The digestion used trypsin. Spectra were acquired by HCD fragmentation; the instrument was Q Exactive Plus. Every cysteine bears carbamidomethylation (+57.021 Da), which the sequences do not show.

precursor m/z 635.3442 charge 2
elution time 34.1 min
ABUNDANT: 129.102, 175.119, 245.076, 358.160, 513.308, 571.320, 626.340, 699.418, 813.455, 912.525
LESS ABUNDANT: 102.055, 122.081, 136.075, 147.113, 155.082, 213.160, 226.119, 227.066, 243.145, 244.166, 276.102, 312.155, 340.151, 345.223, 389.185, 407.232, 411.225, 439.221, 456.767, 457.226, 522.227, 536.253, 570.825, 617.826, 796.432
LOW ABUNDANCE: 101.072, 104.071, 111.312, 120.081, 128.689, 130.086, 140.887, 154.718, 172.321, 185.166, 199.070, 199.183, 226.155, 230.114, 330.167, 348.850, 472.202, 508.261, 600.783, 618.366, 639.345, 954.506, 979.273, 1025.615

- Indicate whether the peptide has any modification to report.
  No reportable modification.

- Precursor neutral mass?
  It comes to 1268.674 Da, via (m/z − 1.00728) × 2.

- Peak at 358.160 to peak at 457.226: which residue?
  For a gap of 99.066, the match is valine (V), with residue mass 99.068.

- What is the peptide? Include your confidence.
  EDLVNKPEAVR
Probability: 99%

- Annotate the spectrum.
  175.119,y1
345.223,y3
571.320,y5
699.418,y6
813.455,y7
407.232,y7++
912.525,y8
456.767,y8++
1025.615,y9
513.308,y9++
570.825,y10++
245.076,b2
358.160,b3
457.226,b4
227.066,b2-H2O
340.151,b3-H2O
439.221,b4-H2O
102.055,a1
330.167,a3
626.340,p-H2O++
185.166,int. LV-CO
213.160,int. LV
226.155,int. KP
243.145,int. NK

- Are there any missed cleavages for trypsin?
  It has none.